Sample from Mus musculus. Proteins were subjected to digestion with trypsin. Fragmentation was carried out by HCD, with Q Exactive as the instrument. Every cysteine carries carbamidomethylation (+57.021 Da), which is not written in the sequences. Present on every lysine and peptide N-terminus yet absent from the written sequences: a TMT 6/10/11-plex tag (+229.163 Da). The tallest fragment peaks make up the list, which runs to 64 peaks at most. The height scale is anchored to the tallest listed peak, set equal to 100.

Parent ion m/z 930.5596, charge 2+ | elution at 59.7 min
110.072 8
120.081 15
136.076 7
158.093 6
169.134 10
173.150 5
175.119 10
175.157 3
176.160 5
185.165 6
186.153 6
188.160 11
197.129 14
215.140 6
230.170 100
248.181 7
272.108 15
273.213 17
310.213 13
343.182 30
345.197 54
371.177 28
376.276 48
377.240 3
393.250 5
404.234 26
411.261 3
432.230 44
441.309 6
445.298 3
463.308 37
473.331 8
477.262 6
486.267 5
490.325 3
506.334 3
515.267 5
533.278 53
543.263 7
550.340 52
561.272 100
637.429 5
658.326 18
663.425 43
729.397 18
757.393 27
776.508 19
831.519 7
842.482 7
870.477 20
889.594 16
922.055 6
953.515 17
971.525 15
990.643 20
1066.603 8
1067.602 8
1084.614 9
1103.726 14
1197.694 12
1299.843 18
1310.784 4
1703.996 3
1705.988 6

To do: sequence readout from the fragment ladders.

Precursor m/z 930.5596 at 2+ works out to 1859.105 Da neutral mass.

y series read C-terminus first; origin at water plus a proton (19.018):
y1 376.276: +357.258 = K(+229.16)
y2 463.308: +87.032 = S
y3 550.340: +87.032 = S
y4 663.425: +113.085 = L/I
y5 776.508: +113.083 = L/I
y6 889.594: +113.086 = L/I
y7 990.643: +101.049 = T
y8 1103.726: +113.083 = L/I
y10 1299.843: +196.117 = a gap consistent with P + V
Step from the final y ion to the whole peptide (MH+): 560.27 = a gap, not read here

b ladder (N-terminus first), start = proton (1.007):
b1 345.197: +344.190 = D with the terminal +229.16
b2 432.230: +87.033 = S
b3 561.272: +129.042 = E
b4 658.326: +97.054 = P
b5 757.393: +99.067 = V
b6 870.477: +113.084 = L/I
b7 971.525: +101.048 = T
b8 1084.614: +113.089 = L/I
b9 1197.694: +113.080 = L/I
b10 1310.784: +113.090 = L/I
From the last b ion up to MH+ less water: 531.32 = a gap, not read here

The matched peptide reads DSEPVLTLLLSSK and has a calculated mass of 1859.102 Da. The ladders do not distinguish L from I.

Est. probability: 99%
Interpreted peaks: 169.134: int. PV-CO, 197.129: int. PV, 215.140: int. LT, 230.170: whole tag, 310.213: int. PVL, 345.197: b1, 376.276: y1, 404.234: a2, 411.261: int. PVLT, 432.230: b2, 441.309: int. LTLL, 445.298: y6^2, 463.308: y2, 533.278: a3, 543.263: b3-H2O, 550.340: y3, 561.272: b3, 637.429: int. PVLTLL, 658.326: b4, 663.425: y4, 729.397: a5, 757.393: b5, 776.508: y5, 842.482: a6, 870.477: b6, 889.594: y6, 922.055: prec-NH3^2, 953.515: b7-H2O, 971.525: b7, 990.643: y7, 1066.603: b8-H2O, 1067.602: b8-H2O+i, 1084.614: b8, 1103.726: y8, 1197.694: b9, 1299.843: y10, 1310.784: b10